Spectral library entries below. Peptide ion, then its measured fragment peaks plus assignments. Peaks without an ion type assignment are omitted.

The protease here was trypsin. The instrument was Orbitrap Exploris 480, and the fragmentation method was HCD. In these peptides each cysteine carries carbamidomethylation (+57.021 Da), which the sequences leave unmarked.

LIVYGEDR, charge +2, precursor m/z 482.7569
136.076;64(Y immonium)  175.119;57(y1)  199.180;92(a2)
227.175;45(b2)  476.209;27(y4)  639.272;64(y5)
738.342;100(y6)
Assignment confidence: 0.98

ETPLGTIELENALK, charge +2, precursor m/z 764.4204
129.102;24(y1-H2O)  130.086;11(y1-NH3)  147.113;25(y1)
183.149;81(int PL-CO)  203.102;13(a2)  211.144;30(int PL)
213.087;13(b2-H2O)  215.139;16(int TI)  243.133;9(int IE)
260.197;9(y2)  268.165;15(int PLG)  310.139;19(b3-H2O)
369.211;13(int TPLG)  445.277;14(y4)  574.319;12(y5)
640.366;14(y12-H2O 2+)  649.372;33(y12 2+)  687.405;19(y6)
816.446;37(y7)  929.531;32(y8)  1030.574;24(y9)
1069.594;13(y10-H2O)  1087.599;100(y10)  1200.682;27(y11)
1297.736;21(y12)
Assignment confidence: 0.99

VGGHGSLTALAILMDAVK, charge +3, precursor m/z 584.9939
129.102;17(a2)  130.087;10(y1-NH3)  147.113;27(y1)
157.134;33(int AL-CO)  185.129;22(int AL)  317.218;28(y3)
318.113;25(int MDA)  360.159;16(int LMD)  390.705;16(b9 2+)
431.197;17(int LMDA)  563.284;62(y5)  608.314;10(b7)
676.369;92(y6)  691.354;25(b8-H2O)  709.364;12(b8)
752.403;11(a9)  762.391;39(b9-H2O)  780.401;100(b9)
789.453;58(y7)  860.492;50(y8)  893.485;31(b10)
964.520;39(b11)
Assignment confidence: 0.99

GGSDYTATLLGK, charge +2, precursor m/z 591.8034
129.102;45(y1-H2O)  130.086;14(y1-NH3)  136.076;100(Y immonium)
147.113;28(y1)  184.072;13(b3-H2O)  186.124;12(y2-H2O)
187.108;21(y2-NH3)  187.144;19(int TL-CO)  202.082;23(b3)
203.066;13(int SD)  204.134;69(y2)  215.139;14(int TL)
299.098;27(b4-H2O)  317.109;26(b4)  317.218;48(y3)
430.303;18(y4)  531.351;26(y5)  602.387;52(y6)
703.435;89(y7)  866.498;43(y8)  981.525;19(y9)
Assignment confidence: 0.99